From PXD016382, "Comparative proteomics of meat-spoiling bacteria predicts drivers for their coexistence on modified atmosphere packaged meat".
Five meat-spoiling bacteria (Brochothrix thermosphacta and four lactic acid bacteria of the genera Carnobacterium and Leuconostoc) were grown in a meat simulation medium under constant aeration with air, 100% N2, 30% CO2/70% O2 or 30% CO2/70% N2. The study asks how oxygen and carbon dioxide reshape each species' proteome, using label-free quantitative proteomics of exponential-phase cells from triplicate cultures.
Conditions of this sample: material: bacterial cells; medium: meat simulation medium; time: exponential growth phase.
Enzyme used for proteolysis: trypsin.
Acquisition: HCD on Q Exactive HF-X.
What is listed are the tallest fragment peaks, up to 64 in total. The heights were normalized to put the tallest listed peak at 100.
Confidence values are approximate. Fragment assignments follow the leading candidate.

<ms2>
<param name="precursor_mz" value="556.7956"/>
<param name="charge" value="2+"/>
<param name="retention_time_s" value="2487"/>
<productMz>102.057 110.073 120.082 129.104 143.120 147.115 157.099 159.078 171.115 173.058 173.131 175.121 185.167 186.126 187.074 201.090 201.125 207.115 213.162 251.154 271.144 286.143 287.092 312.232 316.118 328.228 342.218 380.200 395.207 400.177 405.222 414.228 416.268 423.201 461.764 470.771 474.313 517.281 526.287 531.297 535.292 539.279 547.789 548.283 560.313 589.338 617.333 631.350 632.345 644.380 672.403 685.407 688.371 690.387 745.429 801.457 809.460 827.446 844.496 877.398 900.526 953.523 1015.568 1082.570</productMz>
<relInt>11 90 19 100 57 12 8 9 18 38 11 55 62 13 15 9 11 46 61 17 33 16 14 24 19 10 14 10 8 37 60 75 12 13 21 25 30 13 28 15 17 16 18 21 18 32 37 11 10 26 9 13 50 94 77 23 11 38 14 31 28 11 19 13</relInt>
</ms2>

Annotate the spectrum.
102.057 is E immonium; 110.073 is H immonium; 173.058 is b1; 175.121 is y1; 286.143 is b2; 395.207 is a3; 405.222 is y7-H2O 2+; 414.228 is y7 2+; 423.201 is b3; 461.764 is y8-H2O 2+; 470.771 is y8 2+; 474.313 is y4; 547.789 is prec-H2O 2+; 548.283 is prec-NH3 2+; 589.338 is y5; 690.387 is y6; 827.446 is y7

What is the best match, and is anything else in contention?
(carb)-ELHTDVSLR
Posterior probability: 90%

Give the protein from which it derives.
Large ribosomal subunit assembly factor BipA (typA, A0AB35FWT7, Leuconostoc gelidum), residues 342 to 350; number of other genes with the same peptide: 1.

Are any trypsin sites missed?
Zero missed sites.

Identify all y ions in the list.
y1, y4, y5, y6, y7 and y8.